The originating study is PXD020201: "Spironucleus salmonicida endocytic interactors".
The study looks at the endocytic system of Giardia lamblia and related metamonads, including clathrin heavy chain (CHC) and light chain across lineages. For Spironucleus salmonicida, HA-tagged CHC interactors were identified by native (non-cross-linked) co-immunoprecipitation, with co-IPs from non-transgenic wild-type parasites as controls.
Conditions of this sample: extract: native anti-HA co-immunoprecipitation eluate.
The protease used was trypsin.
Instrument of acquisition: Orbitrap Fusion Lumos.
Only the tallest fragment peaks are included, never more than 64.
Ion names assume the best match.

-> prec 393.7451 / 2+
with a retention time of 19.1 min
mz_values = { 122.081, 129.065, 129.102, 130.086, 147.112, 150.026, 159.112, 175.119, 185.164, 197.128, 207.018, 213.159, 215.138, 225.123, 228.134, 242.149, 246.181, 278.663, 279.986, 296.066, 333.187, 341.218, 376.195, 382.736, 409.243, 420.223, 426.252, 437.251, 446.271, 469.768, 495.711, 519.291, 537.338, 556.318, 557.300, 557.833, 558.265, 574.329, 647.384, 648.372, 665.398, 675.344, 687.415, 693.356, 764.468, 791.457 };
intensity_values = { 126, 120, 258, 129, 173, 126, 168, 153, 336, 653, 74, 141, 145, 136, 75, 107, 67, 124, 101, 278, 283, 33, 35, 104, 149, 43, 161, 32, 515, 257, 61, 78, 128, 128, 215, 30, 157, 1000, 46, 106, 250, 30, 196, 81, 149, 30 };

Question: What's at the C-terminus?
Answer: That is arginine (R).

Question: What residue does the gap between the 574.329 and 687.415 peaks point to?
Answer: Between the peaks lies a gap of 113.086, matching leucine or isoleucine (L/I), for which the residue mass is 113.084.

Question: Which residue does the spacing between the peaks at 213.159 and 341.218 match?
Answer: The separation is 128.059, consistent with glutamine (Q) at residue mass 128.059.

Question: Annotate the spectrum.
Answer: 175.119 [y1 +R], 333.187 [y3 +AS], 446.271 [y4 +I], 574.329 [y5 +Q], 687.415 [y6 +L], 213.159 [b2 +VL], 341.218 [b3 +Q], 556.318 [y5-H2O], 557.300 [y5-NH3], 278.663 [y5-H2O^2], 185.164 [a2], 242.149 [int. LQ]

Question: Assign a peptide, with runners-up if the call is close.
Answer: VLQIASR
Reliability: 98%

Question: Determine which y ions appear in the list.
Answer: y1, y3, y4, y5 and y6.

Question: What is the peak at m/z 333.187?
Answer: The peak at m/z 333.187 comes from y3, that is, the last 3 residues (ASR), charge 1+.